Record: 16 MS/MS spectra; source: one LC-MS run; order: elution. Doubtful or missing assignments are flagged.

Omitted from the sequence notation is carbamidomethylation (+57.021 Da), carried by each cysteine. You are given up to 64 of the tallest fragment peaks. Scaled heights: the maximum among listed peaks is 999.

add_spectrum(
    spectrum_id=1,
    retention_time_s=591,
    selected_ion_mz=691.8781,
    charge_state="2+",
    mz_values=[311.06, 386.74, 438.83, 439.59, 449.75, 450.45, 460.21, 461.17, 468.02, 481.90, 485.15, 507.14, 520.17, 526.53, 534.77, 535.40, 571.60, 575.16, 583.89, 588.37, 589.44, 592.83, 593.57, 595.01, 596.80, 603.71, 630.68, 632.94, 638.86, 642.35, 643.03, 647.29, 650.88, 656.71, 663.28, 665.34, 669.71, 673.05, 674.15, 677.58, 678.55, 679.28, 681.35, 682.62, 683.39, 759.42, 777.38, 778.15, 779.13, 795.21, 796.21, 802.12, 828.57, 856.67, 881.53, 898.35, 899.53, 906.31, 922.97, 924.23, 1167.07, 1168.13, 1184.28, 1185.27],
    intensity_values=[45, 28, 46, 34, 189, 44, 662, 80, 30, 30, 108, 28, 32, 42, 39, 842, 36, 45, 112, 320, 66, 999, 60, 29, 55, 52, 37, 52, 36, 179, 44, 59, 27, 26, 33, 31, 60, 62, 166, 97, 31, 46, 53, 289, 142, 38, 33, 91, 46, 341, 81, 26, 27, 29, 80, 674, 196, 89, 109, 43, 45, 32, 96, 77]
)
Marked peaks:
y8²⁺ 449.75
y4 460.21
y4 iso1 461.17
b5-NH3 468.02
b5 485.15
y10²⁺ 535.40
y11-H2O²⁺ 583.89
y5 588.37
y5 iso1 589.44
y11²⁺ 592.83
y12²⁺ 642.35
b7-NH3 679.28
precursor-H2O²⁺ 682.62
b8-H2O 777.38
b8-NH3 778.15
b8-NH3 iso1 779.13
b8 795.21
b8 iso1 796.21
y8-NH3 881.53
y8 898.35
y8 iso1 899.53
b9-NH3 906.31
y11 1184.28
y11 iso1 1185.27
Ranking:
1) VVN(deam)GNPNVKPSTR (high, 90%)
2) VVNGN(deam)PNVKPSTR (very low, 10%)
These differ only in where the modification sits.
From protein: Catabolite control protein A (C8U37_109115, A0A2T5IKK2)

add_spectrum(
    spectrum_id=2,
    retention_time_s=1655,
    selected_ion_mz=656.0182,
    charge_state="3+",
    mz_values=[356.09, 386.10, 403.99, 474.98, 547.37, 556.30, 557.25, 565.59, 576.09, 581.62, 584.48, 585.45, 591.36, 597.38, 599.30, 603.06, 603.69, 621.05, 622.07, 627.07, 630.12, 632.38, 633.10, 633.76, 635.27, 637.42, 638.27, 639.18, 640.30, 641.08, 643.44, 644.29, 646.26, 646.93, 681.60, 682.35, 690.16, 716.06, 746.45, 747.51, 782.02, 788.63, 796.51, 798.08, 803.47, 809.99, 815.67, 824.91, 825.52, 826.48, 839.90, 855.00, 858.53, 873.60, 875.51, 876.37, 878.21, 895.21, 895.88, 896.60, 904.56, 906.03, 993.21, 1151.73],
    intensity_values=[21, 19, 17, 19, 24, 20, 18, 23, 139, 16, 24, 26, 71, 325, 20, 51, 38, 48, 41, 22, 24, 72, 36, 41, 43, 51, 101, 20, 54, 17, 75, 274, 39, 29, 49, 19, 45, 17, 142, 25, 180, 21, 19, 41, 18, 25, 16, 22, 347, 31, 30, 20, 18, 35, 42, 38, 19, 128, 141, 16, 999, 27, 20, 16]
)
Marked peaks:
y10²⁺ 576.09
y17-H2O³⁺ 597.38
y11²⁺ 633.10
y13²⁺ 746.45
y15²⁺ 825.52
y17²⁺ 904.56
Ranking:
1) SAGTSAQVLGQ(deam)EGKYTLVR (low, 55%)
2) SAGTSAQ(deam)VLGQEGKYTLVR (very low, 20%)
3) something unlisted (very low, 25%)
These differ only in where the modification sits.

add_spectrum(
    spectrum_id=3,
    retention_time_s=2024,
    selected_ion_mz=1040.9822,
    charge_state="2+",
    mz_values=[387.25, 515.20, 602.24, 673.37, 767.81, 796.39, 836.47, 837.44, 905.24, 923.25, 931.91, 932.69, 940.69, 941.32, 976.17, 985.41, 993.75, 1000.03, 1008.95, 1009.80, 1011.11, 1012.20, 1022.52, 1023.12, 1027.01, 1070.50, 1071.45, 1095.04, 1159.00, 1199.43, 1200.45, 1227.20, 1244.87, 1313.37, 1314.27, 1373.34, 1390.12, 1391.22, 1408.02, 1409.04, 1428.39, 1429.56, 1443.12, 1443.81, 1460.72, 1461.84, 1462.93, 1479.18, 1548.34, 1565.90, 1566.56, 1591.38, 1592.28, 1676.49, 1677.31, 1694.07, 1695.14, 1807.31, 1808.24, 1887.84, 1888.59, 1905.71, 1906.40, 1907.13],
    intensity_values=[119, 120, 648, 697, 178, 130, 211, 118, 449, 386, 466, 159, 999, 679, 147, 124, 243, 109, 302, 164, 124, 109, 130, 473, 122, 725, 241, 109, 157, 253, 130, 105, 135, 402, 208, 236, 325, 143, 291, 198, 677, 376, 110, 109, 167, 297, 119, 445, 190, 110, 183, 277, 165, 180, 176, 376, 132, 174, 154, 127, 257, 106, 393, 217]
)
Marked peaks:
y3 387.25
y4 515.20
y5 602.24
y6 673.37
y13²⁺ 796.39
y7 836.47
y7 iso1 837.44
y14²⁺ 905.24
y8 923.25
y15-H2O²⁺ 931.91
y15²⁺ 940.69
b8 1011.11
y9 1070.50
y9 iso1 1071.45
y10 1199.43
y10 iso1 1200.45
b10-H2O 1227.20
y11 1313.37
y11 iso1 1314.27
y12 1428.39
y12 iso1 1429.56
b12 1479.18
b13-H2O 1548.34
b13 1566.56
y13 1591.38
y13 iso1 1592.28
b14-H2O 1676.49
b14-H2O iso1 1677.31
b15 1807.31
b15 iso1 1808.24
b16-H2O 1888.59
b16 1906.40
Ranking:
1) TVAW(diox)YDNEM(ox)SYASQLVR (high, 90%)
From protein: Glyceraldehyde-3-phosphate dehydrogenase (C8U37_105161, A0A2T5IN64)

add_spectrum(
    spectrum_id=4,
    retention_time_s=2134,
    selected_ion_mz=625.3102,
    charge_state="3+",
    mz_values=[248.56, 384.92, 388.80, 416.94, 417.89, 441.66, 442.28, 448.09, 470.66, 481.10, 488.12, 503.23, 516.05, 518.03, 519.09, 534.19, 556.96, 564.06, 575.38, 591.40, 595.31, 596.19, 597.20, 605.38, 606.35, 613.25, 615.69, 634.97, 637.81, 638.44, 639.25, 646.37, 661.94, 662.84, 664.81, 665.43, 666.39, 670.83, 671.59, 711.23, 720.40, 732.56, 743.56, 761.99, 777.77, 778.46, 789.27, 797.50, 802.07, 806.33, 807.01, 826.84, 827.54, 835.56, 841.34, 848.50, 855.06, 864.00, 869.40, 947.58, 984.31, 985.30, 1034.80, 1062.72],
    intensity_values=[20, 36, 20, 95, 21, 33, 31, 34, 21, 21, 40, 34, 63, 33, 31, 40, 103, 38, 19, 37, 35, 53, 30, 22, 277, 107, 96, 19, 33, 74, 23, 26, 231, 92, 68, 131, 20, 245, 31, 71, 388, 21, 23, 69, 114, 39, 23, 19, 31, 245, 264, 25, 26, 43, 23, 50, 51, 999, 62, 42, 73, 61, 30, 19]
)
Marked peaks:
y4 or b4-H2O 416.94
b9²⁺ 503.23
b5-H2O 516.05
y5 518.03
b5 534.19
y10²⁺ 556.96
y11²⁺ 606.35
y12-H2O²⁺ or y12-NH3²⁺ 661.94
y6 665.43
y6 iso1 666.39
y12²⁺ 670.83
y13²⁺ 720.40
b7 761.99
y14²⁺ 777.77
y15²⁺ 806.33
y16²⁺ 864.00
y9 984.31
Ranking:
1) FN(deam)GDVEVKDGFFTVNGK (very high, 98%)
From protein: Glyceraldehyde-3-phosphate dehydrogenase (C8U37_105161, A0A2T5IN64)

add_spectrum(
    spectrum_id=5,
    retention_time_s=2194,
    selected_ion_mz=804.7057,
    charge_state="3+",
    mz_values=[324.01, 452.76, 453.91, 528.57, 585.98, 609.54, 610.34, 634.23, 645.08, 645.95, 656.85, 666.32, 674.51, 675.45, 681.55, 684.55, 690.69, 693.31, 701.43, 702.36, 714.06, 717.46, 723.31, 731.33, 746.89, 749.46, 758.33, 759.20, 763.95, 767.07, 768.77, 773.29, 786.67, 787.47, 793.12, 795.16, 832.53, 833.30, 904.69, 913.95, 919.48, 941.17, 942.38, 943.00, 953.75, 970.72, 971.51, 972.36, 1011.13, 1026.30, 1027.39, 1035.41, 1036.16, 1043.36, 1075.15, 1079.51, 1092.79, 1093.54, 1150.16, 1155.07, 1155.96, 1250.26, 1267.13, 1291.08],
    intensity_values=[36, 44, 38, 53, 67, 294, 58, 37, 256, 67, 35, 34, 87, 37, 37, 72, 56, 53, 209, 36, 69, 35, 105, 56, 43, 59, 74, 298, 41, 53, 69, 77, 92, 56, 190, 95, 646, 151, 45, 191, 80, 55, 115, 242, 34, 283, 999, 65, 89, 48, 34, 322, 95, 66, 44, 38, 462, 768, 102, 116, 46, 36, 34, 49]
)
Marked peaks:
y7²⁺ 452.76
y10²⁺ 609.54
y11²⁺ 645.08
y12²⁺ 701.43
b7-H2O 731.33
b7 749.46
y13²⁺ 759.20
y6-H2O 773.29
y14²⁺ 832.53
y15²⁺ 913.95
y16²⁺ 942.38
y17²⁺ 970.72
y18²⁺ 1035.41
y19²⁺ 1092.79
y20²⁺ 1150.16
Ranking:
1) LNDQ(deam)GGYFDLAPTDLGENCRR (low, 55%)
2) LN(deam)DQGGYFDLAPTDLGENCRR (very low, 20%)
3) something unlisted (very low, 25%)
These differ only in where the modification sits.

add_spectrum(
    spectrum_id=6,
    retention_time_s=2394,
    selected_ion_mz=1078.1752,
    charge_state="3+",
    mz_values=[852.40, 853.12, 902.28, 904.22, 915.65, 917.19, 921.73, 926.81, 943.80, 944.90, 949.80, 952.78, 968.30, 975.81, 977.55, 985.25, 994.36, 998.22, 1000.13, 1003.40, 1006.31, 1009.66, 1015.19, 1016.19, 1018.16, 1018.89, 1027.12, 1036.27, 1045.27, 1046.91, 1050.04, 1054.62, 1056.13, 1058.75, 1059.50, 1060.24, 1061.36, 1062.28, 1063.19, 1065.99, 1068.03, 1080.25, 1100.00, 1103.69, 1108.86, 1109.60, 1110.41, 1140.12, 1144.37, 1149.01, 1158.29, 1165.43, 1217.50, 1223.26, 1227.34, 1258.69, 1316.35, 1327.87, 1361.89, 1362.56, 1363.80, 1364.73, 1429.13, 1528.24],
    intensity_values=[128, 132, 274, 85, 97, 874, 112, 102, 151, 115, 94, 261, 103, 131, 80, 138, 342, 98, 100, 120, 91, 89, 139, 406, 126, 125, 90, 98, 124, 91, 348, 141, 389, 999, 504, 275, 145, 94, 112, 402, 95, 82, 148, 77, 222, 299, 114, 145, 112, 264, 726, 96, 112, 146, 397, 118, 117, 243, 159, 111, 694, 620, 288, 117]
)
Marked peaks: none
Ranking: no reliable match

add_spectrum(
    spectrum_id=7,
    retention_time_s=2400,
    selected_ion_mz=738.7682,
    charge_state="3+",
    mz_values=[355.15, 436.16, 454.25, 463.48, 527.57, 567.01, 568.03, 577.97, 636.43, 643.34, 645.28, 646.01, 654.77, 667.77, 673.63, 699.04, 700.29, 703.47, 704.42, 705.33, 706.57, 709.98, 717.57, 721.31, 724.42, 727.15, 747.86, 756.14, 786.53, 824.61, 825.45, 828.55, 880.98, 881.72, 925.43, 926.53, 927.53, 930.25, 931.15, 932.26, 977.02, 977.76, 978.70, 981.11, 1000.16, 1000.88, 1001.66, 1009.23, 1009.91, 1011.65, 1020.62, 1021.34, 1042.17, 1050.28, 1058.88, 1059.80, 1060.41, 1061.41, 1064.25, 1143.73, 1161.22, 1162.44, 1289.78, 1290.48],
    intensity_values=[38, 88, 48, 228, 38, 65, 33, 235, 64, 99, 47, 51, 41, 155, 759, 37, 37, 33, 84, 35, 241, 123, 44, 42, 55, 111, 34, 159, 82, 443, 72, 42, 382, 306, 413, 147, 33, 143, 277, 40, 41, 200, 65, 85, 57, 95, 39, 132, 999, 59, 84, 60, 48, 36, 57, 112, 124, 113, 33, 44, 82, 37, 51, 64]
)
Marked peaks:
b4 355.15
b5-H2O 436.16
b5 454.25
y11²⁺ 577.97
y6 643.34
b12²⁺ 645.28
y19³⁺ 673.63
y13²⁺ 699.04
b7 704.42
b7 iso1 705.33
y20³⁺ 706.57
y14²⁺ 756.14
b15²⁺ 786.53
y15²⁺ 824.61
y8 828.55
y16²⁺ 880.98
y9 925.43
y9 iso1 926.53
y17²⁺ 930.25
y18²⁺ 981.11
y19²⁺ 1009.91
b20²⁺ 1020.62
b10 1060.41
b12 1289.78
Ranking:
1) PVGTVIHNIETKPGKGGQLIR (very high, 99%)
From protein: Large ribosomal subunit protein uL2 (rplB, A0A2T5IPC1)

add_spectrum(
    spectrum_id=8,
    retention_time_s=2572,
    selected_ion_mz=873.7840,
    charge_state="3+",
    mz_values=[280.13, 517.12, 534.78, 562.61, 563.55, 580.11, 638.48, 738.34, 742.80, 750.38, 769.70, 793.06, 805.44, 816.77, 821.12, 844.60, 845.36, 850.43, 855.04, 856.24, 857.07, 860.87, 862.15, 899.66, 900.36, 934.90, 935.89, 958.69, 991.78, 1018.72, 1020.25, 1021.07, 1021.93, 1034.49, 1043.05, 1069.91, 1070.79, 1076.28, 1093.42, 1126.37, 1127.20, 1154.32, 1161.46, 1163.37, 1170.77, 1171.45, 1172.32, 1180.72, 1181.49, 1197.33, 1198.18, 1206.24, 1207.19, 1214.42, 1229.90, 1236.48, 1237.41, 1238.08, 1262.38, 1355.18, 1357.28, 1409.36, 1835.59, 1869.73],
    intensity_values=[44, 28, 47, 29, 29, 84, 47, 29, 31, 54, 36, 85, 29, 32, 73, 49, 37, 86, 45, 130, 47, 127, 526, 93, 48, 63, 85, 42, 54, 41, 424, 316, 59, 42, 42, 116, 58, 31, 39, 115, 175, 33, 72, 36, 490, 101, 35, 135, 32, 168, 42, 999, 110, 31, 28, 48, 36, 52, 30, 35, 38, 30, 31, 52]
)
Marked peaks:
b3 280.13
y4 517.12
y9²⁺ 563.55
b6 580.11
y13²⁺ 742.80
b8 750.38
b9 821.12
y24³⁺ 850.43
y15²⁺ 856.24
y16²⁺ 899.66
y17²⁺ 935.89
y18²⁺ 991.78
y19²⁺ 1020.25
y20²⁺ 1069.91
y9 1126.37
y21²⁺ 1127.20
y22-H2O²⁺ 1161.46
y22²⁺ 1170.77
b23-H2O²⁺ 1171.45
b23²⁺ 1180.72
y10 1197.33
y10 iso1 1198.18
y23²⁺ 1206.24
y17 1869.73
Ranking:
1) AHASNVGIASNLESAAGFLM(diox)EKEIK (moderate, 80%)
2) something unlisted (very low, 20%)

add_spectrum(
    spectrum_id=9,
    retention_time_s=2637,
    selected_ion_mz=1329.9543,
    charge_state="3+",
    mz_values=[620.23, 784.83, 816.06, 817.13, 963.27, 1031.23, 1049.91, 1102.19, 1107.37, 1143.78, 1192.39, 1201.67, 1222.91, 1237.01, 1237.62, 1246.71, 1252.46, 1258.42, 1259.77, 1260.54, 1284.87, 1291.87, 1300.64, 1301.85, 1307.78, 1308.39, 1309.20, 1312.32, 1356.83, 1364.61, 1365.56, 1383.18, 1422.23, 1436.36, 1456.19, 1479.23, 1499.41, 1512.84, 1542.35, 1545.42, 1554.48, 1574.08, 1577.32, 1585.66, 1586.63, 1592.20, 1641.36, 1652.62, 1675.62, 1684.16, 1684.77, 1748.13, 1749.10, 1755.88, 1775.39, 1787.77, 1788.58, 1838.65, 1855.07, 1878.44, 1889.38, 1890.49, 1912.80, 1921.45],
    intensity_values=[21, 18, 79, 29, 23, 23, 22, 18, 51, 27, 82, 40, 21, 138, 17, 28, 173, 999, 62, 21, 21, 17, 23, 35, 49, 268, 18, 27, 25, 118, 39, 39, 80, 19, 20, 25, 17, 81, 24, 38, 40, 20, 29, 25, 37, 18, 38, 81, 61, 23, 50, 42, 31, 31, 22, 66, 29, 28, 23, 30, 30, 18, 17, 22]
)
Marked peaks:
b21-H2O²⁺ 1192.39
b21²⁺ 1201.67
b22²⁺ 1237.01
b10 1246.71
y14 1512.84
Ranking:
1) EITDKCTTCHGHGHVETDHSVAVTIPPGVDDGQQMR at M+3 (low, 55%)
2) something unlisted (low, 45%)

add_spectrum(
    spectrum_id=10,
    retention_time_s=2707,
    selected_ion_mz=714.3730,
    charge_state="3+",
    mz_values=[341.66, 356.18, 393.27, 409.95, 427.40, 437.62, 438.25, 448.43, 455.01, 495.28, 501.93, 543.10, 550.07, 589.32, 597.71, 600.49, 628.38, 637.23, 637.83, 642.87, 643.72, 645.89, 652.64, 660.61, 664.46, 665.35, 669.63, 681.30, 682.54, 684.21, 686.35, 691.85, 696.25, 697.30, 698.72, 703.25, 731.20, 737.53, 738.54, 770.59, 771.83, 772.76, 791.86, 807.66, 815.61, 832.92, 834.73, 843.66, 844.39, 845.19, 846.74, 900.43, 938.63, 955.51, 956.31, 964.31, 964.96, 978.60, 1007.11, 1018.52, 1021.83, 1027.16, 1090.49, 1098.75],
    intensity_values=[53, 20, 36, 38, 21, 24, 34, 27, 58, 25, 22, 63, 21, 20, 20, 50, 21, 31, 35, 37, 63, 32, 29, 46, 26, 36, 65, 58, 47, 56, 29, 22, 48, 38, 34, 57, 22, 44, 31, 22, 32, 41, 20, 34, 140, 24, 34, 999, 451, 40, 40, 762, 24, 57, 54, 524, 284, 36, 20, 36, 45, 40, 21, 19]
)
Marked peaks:
y14²⁺ 815.61
y15²⁺ 843.66
y16²⁺ 900.43
y17²⁺ 964.31
Ranking:
1) VNQIGSLTETFEAIEM(diox)AKK (moderate, 75%)
2) something unlisted (very low, 25%)

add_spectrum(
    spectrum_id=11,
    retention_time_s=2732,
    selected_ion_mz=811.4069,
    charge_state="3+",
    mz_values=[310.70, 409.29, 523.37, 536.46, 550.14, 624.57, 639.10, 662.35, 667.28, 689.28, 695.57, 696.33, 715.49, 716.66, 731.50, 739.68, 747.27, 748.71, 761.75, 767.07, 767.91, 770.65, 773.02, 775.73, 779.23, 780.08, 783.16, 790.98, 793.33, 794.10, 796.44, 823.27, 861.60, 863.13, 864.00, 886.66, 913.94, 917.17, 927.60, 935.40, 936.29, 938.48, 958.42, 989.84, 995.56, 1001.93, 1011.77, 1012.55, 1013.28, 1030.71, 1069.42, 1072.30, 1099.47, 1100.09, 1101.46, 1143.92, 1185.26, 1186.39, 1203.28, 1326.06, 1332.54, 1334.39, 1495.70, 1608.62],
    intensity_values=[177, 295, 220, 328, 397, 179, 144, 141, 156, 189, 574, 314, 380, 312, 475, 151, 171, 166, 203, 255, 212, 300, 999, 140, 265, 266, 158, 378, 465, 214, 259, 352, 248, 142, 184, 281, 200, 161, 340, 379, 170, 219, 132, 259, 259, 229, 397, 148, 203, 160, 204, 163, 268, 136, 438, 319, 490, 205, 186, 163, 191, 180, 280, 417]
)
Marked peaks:
y3 409.29
b10²⁺ 536.46
b12²⁺ 667.28
y6 695.57
y18³⁺ or y12²⁺ 715.49
b13²⁺ 748.71
y20³⁺ or y13²⁺ 773.02
y7 823.27
b16-H2O²⁺ 917.17
b18²⁺ 1011.77
b10 or y18²⁺ 1072.30
y9 1099.47
b12 1332.54
b13 1495.70
b14 1608.62
Ranking:
1) DATIREAEDALFYIKNGDFSR at M+1 (high, 90%)
From protein: Cdc6-like AAA superfamily ATPase (C8U37_10230, A0A2T5IQ28)

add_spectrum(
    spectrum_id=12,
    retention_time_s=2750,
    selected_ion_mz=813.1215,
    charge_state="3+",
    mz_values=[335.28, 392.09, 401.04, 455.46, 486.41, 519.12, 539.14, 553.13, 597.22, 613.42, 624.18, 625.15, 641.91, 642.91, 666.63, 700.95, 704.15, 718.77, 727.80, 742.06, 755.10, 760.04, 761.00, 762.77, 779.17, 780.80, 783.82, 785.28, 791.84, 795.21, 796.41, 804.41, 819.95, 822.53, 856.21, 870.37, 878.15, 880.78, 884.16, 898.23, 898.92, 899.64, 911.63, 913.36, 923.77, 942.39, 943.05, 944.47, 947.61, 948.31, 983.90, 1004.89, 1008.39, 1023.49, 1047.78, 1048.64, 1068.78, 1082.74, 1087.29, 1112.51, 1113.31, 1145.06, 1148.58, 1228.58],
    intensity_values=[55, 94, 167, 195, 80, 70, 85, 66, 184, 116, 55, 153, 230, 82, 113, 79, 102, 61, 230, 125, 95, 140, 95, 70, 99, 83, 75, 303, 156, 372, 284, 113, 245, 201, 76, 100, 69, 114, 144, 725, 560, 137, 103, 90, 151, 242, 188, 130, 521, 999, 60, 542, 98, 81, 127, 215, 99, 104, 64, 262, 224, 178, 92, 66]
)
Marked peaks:
y4 486.41
b16²⁺ 727.80
y15²⁺ or y22³⁺ 742.06
y8 or b19²⁺ 870.37
y18²⁺ 898.23
y19²⁺ 947.61
y21²⁺ 1047.78
b12 1112.51
Ranking:
1) AAAESIVPNTTGAAKAIGDVLPELK at M+1 (low, 60%)
2) AAAESIVPN(deam)TTGAAKAIGDVLPELK (very low, 25%)
3) something unlisted (very low, 15%)
The extra dalton could be deamidation or an isotope peak.
From protein: Glyceraldehyde-3-phosphate dehydrogenase (C8U37_105161, A0A2T5IN64)

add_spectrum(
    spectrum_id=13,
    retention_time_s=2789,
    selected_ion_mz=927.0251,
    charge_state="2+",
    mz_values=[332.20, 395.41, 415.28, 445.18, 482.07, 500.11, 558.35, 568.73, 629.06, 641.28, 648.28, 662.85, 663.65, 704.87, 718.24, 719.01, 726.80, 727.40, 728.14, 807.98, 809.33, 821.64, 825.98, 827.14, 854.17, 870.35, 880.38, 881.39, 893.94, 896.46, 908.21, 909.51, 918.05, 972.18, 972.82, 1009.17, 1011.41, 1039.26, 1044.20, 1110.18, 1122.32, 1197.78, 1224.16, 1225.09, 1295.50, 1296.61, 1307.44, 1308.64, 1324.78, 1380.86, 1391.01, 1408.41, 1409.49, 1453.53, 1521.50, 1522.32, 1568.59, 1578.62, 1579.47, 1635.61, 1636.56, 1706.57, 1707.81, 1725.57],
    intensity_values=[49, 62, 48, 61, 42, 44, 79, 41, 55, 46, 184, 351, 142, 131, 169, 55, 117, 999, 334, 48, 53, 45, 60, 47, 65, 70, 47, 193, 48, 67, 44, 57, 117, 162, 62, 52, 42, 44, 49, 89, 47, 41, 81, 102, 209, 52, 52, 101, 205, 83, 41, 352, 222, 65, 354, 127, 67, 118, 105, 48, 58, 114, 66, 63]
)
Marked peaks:
y5 445.18
y7 629.06
b13²⁺ 648.28
y13²⁺ 662.85
b14²⁺ 704.87
y14-H2O²⁺ 718.24
y14²⁺ 727.40
y8 728.14
b9 881.39
precursor-H2O²⁺ 918.05
y10 972.18
b12 1224.16
b13 1295.50
b13 iso1 1296.61
y13-NH3 1307.44
y13 1324.78
b14 1408.41
b14 iso1 1409.49
y14 1453.53
b15 1521.50
b15 iso1 1522.32
y15 1568.59
b16 1578.62
b16 iso1 1579.47
b17 1635.61
b17 iso1 1636.56
b18 1706.57
Ranking:
1) GGAVDEPVRPFVAILGGAK (very high, 99%)
From protein: Phosphoglycerate kinase (pgk, A0A2T5IN96)

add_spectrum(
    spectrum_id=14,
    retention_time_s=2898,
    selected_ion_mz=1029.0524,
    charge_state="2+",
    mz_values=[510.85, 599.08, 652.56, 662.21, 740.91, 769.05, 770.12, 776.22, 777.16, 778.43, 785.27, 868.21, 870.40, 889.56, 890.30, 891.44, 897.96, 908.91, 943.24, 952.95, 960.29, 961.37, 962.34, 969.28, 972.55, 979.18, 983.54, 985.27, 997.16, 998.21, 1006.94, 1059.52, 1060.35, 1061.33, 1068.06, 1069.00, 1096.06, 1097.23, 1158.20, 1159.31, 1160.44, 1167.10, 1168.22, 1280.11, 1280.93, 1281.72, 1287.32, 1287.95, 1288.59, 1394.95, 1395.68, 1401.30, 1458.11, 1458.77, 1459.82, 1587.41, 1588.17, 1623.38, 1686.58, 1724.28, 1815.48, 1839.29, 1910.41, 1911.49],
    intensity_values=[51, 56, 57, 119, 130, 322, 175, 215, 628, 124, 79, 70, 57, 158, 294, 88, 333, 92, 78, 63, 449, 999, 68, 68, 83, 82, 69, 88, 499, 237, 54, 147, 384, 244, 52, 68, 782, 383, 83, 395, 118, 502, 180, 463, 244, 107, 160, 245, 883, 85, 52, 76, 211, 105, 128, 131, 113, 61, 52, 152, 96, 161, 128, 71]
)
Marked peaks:
b5 599.08
y6 662.21
b7 769.05
b7 iso1 770.12
y7 777.16
y15-H2O²⁺ 785.27
a8 870.40
y8 890.30
y8 iso1 891.44
y9-H2O 943.24
y9 961.37
y9 iso1 962.34
a9 969.28
y18²⁺ 972.55
b9-H2O 979.18
b9 997.16
b9 iso1 998.21
y10 1060.35
y10 iso1 1061.33
y11 1159.31
y11 iso1 1160.44
y12 1288.59
b13 1395.68
y14 1458.77
y15 1587.41
y16 1686.58
Ranking:
1) IQEVEGIEVVAIN(deam)DLTDAK (moderate, 70%)
2) something unlisted (very low, 30%)

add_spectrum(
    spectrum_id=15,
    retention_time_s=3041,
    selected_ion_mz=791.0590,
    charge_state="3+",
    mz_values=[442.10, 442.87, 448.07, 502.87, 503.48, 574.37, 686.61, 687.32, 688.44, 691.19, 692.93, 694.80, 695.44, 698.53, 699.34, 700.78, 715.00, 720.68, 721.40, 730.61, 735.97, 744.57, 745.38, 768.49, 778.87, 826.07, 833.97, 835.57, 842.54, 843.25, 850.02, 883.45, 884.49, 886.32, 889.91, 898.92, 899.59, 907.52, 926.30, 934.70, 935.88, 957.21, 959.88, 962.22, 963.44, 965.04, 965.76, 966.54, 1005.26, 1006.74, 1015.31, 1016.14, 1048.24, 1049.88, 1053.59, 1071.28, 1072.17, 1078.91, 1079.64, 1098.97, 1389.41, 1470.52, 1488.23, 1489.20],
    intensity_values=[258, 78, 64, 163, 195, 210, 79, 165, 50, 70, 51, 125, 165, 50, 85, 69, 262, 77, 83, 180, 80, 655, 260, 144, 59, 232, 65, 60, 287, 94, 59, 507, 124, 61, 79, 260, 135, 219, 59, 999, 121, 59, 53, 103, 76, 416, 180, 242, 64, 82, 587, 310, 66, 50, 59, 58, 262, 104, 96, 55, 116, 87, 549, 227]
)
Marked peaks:
y9²⁺ 442.10
y6 574.37
y7 687.32
y7 iso1 688.44
b12²⁺ 695.44
b6 721.40
b13-H2O²⁺ 735.97
b13²⁺ 744.57
y8-H2O 768.49
y16²⁺ 826.07
b15-H2O²⁺ 833.97
b15²⁺ 843.25
y9 883.45
y9 iso1 884.49
b16²⁺ 899.59
y17²⁺ 907.52
b17²⁺ 934.70
y18²⁺ 965.04
b8 1005.26
y19²⁺ 1015.31
y20²⁺ 1072.17
b21²⁺ 1098.97
b12 1389.41
b13-H2O 1470.52
Ranking:
1) DLLTDYDFPGDDVPVIAGSALR with a sodium ion in place of a proton (+21.982 Da) (unlocalised) (high, 90%)
From protein: Elongation factor Tu (tuf, A0A2T5IP87)

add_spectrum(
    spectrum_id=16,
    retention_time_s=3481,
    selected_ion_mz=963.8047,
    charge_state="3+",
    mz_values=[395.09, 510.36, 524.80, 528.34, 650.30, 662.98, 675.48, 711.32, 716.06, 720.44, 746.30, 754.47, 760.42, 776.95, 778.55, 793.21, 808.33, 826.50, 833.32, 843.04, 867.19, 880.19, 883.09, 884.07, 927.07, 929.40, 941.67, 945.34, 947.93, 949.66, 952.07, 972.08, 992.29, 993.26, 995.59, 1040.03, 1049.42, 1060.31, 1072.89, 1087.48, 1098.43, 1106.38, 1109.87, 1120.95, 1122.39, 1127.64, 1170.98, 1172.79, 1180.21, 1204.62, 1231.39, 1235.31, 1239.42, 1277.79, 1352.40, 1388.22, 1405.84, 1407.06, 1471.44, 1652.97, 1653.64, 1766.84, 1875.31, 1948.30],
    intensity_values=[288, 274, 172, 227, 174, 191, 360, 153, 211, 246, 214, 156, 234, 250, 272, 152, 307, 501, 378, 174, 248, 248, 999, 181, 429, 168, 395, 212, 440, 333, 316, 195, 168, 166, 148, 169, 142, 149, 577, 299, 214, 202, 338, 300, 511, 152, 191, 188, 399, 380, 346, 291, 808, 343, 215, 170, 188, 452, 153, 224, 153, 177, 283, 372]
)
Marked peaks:
b4-NH3 395.09
y4 528.34
y5 675.48
b7 808.33
y7 833.32
b17²⁺ 947.93
y9 1122.39
b21²⁺ 1180.21
y10 1235.31
b12 1277.79
b15 1652.97
y15 1766.84
Ranking:
1) NPAELPWAELGVEFVLECTGFFM(ox)SK at M+2 (high, 90%)
From protein: Glyceraldehyde-3-phosphate dehydrogenase (C8U37_105161, A0A2T5IN64)

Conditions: The sample originates from Trichococcus patagoniensis. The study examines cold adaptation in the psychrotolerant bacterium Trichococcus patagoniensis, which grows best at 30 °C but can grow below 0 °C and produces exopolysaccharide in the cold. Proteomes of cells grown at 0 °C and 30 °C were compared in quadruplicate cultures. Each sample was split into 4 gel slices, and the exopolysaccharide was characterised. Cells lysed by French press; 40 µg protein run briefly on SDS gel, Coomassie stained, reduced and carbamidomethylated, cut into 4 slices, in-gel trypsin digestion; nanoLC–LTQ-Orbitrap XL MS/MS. Peptides were generated by digestion with trypsin. Fragmentation = CID. Fragment tolerance: 0.5 m/z.